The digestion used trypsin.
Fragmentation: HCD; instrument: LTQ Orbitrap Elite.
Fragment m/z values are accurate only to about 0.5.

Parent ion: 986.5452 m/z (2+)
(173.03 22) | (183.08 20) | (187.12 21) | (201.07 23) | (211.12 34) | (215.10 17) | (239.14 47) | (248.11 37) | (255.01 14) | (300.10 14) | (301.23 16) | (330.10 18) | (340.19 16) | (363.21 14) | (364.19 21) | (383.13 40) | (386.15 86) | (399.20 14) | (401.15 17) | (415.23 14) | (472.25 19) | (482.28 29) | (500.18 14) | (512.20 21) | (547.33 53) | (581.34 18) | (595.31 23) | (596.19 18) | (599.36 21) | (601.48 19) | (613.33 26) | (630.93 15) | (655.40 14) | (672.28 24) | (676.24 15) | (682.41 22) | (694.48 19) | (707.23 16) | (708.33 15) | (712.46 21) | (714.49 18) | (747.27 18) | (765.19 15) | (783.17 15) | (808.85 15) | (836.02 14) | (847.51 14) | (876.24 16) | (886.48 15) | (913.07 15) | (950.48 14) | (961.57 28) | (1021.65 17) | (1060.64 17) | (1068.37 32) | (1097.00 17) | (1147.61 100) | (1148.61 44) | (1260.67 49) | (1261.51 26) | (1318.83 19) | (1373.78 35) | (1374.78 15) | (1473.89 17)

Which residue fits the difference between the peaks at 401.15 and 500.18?
The distance between the peaks is 99.03, which fits the residue mass of valine (V), 99.07.

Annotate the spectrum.
a2 173.03 | b2-H2O 183.08 | b2 201.07 | y2 248.11 | b3 300.10 | y3 363.21 | b4-H2O 383.13 | b4 401.15 | a5 472.25 | b5-H2O 482.28 | b5 500.18 | y5 547.33 | b6-H2O 581.34 | b6 599.36 | y12(2+) 630.93 | b7-H2O 694.48 | b7 712.46 | y17(2+) 886.48 | y9 961.57 | y10 1060.64 | y11 1147.61 | y11 isotope 1148.61 | y12 1260.67 | y12 isotope 1261.51 | y13 1373.78 | y13 isotope 1374.78

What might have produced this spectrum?
EAVTVVLLSVDEAVALDTK
Assignment confidence: 0.99
Other possibilities: none

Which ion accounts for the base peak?
m/z: 1147.61 | Ion: y11 | Description: the last 11 residues (SVDEAVALDTK), charge 1+

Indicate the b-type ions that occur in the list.
b2, b3, b4, b5, b6 and b7.

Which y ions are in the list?
y2, y3, y5, y9, y10, y11, y12, y13 and y17.